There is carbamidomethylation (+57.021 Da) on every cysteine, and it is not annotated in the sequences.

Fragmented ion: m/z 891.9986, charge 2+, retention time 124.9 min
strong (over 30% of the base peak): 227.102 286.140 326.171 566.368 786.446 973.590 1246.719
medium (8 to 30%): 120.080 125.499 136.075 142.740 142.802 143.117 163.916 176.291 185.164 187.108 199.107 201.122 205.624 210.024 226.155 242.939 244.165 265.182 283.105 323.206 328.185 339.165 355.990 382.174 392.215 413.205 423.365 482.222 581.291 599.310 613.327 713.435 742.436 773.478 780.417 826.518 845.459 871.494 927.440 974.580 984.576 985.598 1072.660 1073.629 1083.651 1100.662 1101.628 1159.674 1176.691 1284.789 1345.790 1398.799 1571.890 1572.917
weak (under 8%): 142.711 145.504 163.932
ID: GLDVDSLVIEHIQVNK[+4.0251] (75%)
Ions assigned: 286.140: b3 | 984.576: y8 | 871.494: y7 | 1083.651: y9 | 1398.799: y12 | 482.222: b5-H2O | 143.117: a2 | 265.182: y2

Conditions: Species: Homo sapiens. Experimental condition: strain: HEK293T; material: cells; extract: FLAG pull-down of PP7-tagged RNA. Cleavage enzyme: trypsin. Setup: Orbitrap Fusion, HCD.